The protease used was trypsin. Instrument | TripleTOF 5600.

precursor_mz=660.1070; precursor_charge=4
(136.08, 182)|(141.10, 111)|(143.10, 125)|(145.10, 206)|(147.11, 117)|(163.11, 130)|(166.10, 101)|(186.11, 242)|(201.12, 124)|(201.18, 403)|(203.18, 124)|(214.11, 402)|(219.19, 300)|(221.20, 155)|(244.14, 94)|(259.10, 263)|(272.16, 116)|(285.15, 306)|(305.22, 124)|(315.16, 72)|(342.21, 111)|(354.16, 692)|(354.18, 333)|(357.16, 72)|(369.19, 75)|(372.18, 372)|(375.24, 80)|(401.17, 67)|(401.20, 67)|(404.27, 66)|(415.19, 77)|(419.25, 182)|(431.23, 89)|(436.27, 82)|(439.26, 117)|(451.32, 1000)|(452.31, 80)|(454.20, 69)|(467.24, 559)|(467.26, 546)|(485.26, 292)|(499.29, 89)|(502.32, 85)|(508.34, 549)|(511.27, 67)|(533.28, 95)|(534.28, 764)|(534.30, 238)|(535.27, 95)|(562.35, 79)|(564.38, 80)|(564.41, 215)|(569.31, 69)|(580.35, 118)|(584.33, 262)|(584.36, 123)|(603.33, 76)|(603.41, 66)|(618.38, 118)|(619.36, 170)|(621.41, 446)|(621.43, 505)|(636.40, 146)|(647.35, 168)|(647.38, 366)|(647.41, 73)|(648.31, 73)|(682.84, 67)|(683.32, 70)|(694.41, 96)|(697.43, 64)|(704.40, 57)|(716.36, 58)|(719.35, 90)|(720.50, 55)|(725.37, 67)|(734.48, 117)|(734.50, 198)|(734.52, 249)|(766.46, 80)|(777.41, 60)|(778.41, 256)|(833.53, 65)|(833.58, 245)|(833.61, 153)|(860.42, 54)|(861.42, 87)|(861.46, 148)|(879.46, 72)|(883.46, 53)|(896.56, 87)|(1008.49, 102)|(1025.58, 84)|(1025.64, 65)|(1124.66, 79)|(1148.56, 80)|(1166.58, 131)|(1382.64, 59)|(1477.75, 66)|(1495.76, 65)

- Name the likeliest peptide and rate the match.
  (+304.21)-NDLMTEGTFSLVEFLQGK(+304.21) (very high)

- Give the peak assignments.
  375.24 y4 2+, 419.25 b1, 451.32 y1, 508.34 y2, 534.28 b2, 618.38 y3-H2O, 619.36 a3, 636.40 y3, 647.38 b3, 778.41 b4, 879.46 b5, 896.56 y5, 1008.49 b6, 1025.58 y6, 1124.66 y7, 1148.56 b8-H2O, 1166.58 b8, 1382.64 b10-H2O, 1495.76 b11-H2O